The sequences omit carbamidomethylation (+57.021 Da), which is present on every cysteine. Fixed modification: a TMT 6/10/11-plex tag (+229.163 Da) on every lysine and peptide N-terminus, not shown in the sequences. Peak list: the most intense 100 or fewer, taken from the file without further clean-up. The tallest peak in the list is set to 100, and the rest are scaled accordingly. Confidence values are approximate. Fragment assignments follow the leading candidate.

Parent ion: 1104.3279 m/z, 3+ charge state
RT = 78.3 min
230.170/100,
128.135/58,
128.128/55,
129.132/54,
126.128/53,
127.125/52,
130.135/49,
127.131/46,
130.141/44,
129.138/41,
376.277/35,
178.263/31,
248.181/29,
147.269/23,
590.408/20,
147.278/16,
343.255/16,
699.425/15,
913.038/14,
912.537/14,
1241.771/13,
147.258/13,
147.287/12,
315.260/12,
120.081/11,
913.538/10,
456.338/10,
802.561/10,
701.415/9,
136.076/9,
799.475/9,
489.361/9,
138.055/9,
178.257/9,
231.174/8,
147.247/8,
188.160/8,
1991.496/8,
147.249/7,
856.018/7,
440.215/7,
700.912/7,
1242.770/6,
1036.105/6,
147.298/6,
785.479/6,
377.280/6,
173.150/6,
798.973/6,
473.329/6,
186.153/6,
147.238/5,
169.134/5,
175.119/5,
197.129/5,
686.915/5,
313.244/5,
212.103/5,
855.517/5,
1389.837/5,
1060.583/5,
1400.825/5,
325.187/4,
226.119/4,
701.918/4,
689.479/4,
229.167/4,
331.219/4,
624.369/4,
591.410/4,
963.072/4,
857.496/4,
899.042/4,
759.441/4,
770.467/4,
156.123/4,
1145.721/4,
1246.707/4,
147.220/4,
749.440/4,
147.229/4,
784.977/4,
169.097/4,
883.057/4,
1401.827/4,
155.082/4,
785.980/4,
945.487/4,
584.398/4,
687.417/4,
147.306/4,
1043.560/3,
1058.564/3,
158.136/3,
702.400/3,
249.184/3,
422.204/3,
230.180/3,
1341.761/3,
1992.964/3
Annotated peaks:
120.08 immonium F
126.13 tag reporter
127.13 tag reporter
127.13 tag reporter
128.13 tag reporter
128.14 tag reporter
129.13 tag reporter
129.14 tag reporter
130.14 tag reporter
130.14 tag reporter
212.10 int(PGG)
230.17 cleaved tag
231.17 cleaved tag isotope
315.26 a1+
325.19 int(PGGL)
343.26 b1+
376.28 y1+
377.28 y1+ isotope
440.22 int(PGGLD)
456.34 b2+
489.36 y2+
584.40 b3+
590.41 y3+
591.41 y3+ isotope
689.48 y4+
699.43 b4+
700.91 b9++
701.42 b9++ isotope
701.92 b9++ 2nd isotope
749.44 b10++
770.47 b5+
798.97 b11++
799.48 b11++ isotope
802.56 y5+
855.52 b12++
856.02 b12++ isotope
857.50 b6+
899.04 y15-NH3++
912.54 b13++
913.04 b13++ isotope
913.54 b13++ 2nd isotope
1043.56 b8+
1241.77 y10+
1242.77 y10+ isotope
1246.71 b20-NH3++
1400.83 b9+
1401.83 b9+ isotope
Candidate peptides:
1) ILQDASEGKPVLNVFPGGLDLVTLK [high]
Modified residues: only the fixed ones | Precursor mass error: +3.0 ppm | Cleavages seen: 18 of 24 | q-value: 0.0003 | Measured neutral mass: 3309.962 Da

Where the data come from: The origin of the sample is Cricetulus griseus. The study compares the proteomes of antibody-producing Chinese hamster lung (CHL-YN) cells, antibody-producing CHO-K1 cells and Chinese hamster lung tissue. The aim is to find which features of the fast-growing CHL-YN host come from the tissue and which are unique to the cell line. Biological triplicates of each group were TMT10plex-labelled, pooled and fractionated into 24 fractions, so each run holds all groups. The enzyme used for digestion was trypsin. Run on Orbitrap Fusion Lumos, fragmented with HCD.